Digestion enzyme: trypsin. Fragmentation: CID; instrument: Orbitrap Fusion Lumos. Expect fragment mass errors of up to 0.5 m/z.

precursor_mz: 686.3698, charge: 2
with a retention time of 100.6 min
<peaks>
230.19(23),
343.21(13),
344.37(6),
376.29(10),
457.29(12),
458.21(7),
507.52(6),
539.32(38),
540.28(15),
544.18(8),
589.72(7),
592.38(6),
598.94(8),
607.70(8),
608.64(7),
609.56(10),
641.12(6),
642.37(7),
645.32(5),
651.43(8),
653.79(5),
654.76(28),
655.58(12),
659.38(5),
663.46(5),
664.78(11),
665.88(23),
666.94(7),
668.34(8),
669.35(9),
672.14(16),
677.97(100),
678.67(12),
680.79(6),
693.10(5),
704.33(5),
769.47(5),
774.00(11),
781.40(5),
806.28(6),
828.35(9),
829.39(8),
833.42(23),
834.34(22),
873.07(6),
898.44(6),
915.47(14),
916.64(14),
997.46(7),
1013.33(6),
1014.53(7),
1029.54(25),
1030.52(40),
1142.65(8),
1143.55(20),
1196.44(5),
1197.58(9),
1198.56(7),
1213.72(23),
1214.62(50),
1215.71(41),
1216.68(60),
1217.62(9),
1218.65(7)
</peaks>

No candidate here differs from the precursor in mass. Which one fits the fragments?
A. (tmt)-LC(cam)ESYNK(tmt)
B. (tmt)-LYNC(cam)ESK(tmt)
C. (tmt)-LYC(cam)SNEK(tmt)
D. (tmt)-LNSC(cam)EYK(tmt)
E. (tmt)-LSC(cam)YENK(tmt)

Chosen: D ((tmt)-LNSC(cam)EYK(tmt)). b and y ions matched: 4 for A, 4 for B, 4 for C, 12 for D and 3 for E.

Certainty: confident, 99%
Peak labels: y2 539.32 | y6 1029.54 | b5 833.42 | y2 isotope 540.28 | y5 915.47 | b1 343.21 | b2 457.29 | y1 376.29 | y4 828.35 | y3-NH3 651.43 | y3 668.34 | y5-NH3 898.44 | b4 704.33